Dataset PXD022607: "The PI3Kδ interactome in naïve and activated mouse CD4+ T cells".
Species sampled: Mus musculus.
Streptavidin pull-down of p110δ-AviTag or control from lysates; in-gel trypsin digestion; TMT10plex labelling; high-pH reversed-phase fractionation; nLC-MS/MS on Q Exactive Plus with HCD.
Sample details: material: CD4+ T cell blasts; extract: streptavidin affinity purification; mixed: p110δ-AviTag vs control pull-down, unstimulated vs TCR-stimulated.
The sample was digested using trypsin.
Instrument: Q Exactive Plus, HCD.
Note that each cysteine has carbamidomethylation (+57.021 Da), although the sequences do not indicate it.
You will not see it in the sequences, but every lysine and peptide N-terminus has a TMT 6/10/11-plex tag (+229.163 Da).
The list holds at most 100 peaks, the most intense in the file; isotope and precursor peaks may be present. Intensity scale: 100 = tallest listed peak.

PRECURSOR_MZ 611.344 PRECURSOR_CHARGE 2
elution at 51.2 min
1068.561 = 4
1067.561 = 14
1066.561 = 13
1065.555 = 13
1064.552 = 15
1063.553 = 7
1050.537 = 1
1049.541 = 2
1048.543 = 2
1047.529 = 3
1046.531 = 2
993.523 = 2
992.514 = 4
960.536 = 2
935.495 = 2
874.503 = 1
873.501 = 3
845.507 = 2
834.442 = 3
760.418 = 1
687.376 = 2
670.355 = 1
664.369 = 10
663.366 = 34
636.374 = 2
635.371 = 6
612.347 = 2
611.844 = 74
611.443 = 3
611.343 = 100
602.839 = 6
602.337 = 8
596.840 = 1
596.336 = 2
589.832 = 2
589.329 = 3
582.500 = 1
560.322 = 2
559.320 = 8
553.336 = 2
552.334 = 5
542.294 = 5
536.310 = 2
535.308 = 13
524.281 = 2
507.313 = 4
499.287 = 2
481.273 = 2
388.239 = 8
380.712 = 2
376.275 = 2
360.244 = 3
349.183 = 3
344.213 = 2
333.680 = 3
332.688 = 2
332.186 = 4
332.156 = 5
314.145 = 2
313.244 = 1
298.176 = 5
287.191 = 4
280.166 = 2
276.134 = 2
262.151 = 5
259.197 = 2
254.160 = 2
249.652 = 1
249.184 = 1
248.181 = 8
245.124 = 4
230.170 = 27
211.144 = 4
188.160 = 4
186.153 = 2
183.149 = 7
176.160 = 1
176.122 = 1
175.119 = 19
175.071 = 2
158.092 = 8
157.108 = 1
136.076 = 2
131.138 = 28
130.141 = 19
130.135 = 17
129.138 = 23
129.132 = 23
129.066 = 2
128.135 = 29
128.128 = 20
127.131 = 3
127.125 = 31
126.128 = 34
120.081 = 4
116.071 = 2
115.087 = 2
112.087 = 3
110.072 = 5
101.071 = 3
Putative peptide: GTFQPLSSR [0.99]
Modifications: only the fixed ones
Chemical formula: C51[13C]4H89N14[15N]O16
Matched intensity: 80%
Cleavages seen: 8 of 8
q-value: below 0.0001
Source protein: WD repeat-containing protein 46 (Wdr46, Q9Z0H1)
Residues: 389-397
Taxon: Mus musculus
Order taken from the database: none
Fragment ions: 101.07 imm(Q), 112.09 imm(R-NH3), 120.08 imm(F), 126.13 reporter ion, 127.13 reporter ion, 127.13 reporter ion, 128.13 reporter ion, 128.14 reporter ion, 129.13 reporter ion, 129.14 reporter ion, 130.14 reporter ion, 130.14 reporter ion, 131.14 reporter ion, 157.11 y1-H2O, 158.09 y1-NH3, 175.07 int(SS), 175.12 y1, 176.12 y1 isotope, 183.15 int(PL-CO), 211.14 int(PL), 230.17 intact tag, 245.12 y2-NH3, 259.20 a1, 262.15 y2, 276.13 int(FQ), 280.17 y5++, 287.19 b1, 298.18 int(PLS), 332.16 y3-NH3, 349.18 y3, 360.24 a2, 388.24 b2, 507.31 a3, 535.31 b3, 536.31 b3 isotope, 542.29 y5-NH3, 559.32 y5, 560.32 y5 isotope, 602.34 precursor-H2O++, 602.84 precursor-H2O++ isotope, 611.34 precursor++, 611.84 precursor++ isotope, 612.35 precursor++ 2nd isotope, 635.37 a4, 636.37 a4 isotope, 663.37 b4, 664.37 b4 isotope, 670.36 y6-NH3, 687.38 y6, 760.42 b5, 834.44 y7, 845.51 a6, 873.50 b6, 874.50 b6 isotope, 935.50 y8, 960.54 b7